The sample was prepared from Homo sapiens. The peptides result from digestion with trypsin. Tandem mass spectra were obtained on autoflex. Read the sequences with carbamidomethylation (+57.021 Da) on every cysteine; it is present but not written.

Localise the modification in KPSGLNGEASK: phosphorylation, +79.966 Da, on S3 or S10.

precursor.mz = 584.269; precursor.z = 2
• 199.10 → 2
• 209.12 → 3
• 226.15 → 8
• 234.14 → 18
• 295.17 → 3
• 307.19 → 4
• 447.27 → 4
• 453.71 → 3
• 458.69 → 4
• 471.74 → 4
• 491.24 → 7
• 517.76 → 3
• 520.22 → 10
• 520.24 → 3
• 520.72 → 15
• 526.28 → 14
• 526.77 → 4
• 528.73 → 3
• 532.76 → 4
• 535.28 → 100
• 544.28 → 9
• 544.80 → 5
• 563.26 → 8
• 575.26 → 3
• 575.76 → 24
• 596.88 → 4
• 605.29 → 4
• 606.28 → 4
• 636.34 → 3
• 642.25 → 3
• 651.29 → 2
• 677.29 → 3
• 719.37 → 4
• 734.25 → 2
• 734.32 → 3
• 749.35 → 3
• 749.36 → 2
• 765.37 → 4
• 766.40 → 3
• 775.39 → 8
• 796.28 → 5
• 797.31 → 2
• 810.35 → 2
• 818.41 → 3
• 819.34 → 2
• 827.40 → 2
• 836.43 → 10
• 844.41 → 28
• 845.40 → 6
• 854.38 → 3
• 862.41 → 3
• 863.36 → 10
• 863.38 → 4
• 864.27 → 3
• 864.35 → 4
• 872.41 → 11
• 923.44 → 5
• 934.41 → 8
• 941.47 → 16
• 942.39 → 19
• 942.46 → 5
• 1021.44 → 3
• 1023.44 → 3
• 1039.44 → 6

The modification is placed on S3, which gives KPS(ph)GLNGEASK. The site that agrees with y2+ at 234.14, b8+ at 863.36 and b9+ at 934.41 is S3 and not S10.

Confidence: secure, 99%
Matched peaks: 209.12 (b2-NH3+), 226.15 (b2+), 234.14 (y2+), 458.69 (b9-H2O++), 491.24 (y5+), 520.22 (y10++), 535.28 (parent-H3PO4++), 563.26 (b5+), 575.26 (parent-H2O++), 575.76 (parent-NH3++), 605.29 (y6+), 636.34 (b7-H3PO4+), 677.29 (b6+), 734.32 (b7+), 765.37 (b8-H3PO4+), 775.39 (y8+), 836.43 (b9-H3PO4+), 844.41 (y9-H3PO4+), 863.36 (b8+), 923.44 (b10-H3PO4+), 934.41 (b9+), 941.47 (y10-H3PO4+), 942.39 (y9+), 1021.44 (b10+), 1039.44 (y10+)